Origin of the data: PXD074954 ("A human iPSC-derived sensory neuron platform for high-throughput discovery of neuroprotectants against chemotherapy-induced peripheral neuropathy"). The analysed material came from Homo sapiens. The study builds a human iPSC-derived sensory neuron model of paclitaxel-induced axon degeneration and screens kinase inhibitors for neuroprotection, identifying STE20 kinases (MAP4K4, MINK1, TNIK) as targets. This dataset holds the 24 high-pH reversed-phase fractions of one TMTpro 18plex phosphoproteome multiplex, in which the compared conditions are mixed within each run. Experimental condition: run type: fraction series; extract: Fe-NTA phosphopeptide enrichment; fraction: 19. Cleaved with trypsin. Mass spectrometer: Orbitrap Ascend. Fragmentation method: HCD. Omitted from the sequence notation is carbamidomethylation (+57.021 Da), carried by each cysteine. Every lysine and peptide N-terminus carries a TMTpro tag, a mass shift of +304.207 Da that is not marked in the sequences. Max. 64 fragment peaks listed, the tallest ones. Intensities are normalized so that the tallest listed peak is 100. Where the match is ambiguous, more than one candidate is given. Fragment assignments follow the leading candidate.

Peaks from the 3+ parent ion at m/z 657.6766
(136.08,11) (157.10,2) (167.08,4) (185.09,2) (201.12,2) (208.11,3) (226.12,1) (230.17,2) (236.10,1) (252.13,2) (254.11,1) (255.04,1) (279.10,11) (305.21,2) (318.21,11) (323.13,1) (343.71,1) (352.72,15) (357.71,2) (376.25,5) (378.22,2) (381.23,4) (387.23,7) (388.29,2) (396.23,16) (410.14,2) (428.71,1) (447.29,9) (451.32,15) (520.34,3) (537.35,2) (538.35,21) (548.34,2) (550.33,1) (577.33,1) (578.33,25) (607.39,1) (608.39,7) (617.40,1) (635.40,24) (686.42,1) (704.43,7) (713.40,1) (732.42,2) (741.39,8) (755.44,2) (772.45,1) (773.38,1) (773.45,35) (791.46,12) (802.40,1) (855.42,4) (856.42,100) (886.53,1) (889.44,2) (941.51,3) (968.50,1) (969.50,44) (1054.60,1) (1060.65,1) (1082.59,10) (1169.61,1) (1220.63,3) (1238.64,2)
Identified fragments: 451.32 is y1 +K, 538.35 is y2 +S, 635.40 is y3 +P, 318.21 is y3(2+), 802.40 is y4 +S(ph), 889.44 is y5 +S, 376.25 is b1 +A, 447.29 is b2 +A, 578.33 is b3 +M, 741.39 is b4 +Y, 856.42 is b5 +D, 969.50 is b6 +I, 1082.59 is b7 +I, 1169.61 is b8 +S, 520.34 is y2-H2O, 617.40 is y3-H2O, 704.43 is y4-H3PO4, 352.72 is y4-H3PO4(2+), 791.46 is y5-H3PO4, 396.23 is y5-H3PO4(2+), 1238.64 is b9-H3PO4, 550.33 is a3, 713.40 is a4, 941.51 is a6, 1054.60 is a7, 157.10 is internal-PS-CO, 167.08 is internal-PS-H2O, 185.09 is internal-PS, 201.12 is internal-IS, 255.04 is internal-SS(ph), 279.10 is internal-YD, 410.14 is internal-MYD, 136.08 is imm Y, 305.21 is intact tag
Interpretation: AAMYDIISS(ph)PSK
Chance of being right: 0.99
Modified residues: phosphorylation on S9 | Elemental formula: C72[13C]14H142N15[15N]4O28PS | Calculated mass: 1970.0081 Da | Precursor error: -0.1 ppm | Intensity explained: 80% | Cleavages seen: 11 of 11 | Protein match: Nipped-B-like protein (NIPBL, Q6KC79) | Position in protein: 342-353 | Stretches of unproven order: none